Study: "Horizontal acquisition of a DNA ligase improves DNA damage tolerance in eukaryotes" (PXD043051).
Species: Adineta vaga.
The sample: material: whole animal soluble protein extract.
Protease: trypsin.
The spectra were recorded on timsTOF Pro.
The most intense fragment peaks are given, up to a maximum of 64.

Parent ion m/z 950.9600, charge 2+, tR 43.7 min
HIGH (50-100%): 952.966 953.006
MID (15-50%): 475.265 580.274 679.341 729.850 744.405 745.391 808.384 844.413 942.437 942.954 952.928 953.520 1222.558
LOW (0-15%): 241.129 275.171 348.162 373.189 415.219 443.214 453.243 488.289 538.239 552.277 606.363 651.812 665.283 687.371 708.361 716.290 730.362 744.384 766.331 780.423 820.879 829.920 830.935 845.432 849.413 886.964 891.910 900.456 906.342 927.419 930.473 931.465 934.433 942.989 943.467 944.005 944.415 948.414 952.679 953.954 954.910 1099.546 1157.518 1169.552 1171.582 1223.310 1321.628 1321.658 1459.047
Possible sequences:
  DVEVHVEYADQQNINK, probability 0.99
Mods: none; Share of listed intensity explained: 29%; Bonds covered: 8 of 15; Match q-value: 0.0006; Measured neutral mass: 1899.905 Da
Interpreted peaks:
m/z 580.274: b5
m/z 942.437: parent-NH3 2+
m/z 1222.558: y10
m/z 808.384: b7
m/z 744.405: y6
m/z 679.341: b6
m/z 729.850: y12 2+
m/z 443.214: b4
m/z 1157.518: b10
m/z 930.473: y8
m/z 552.277: a5
m/z 488.289: y4
m/z 820.879: b14 2+
m/z 1321.628: y11
m/z 415.219: a4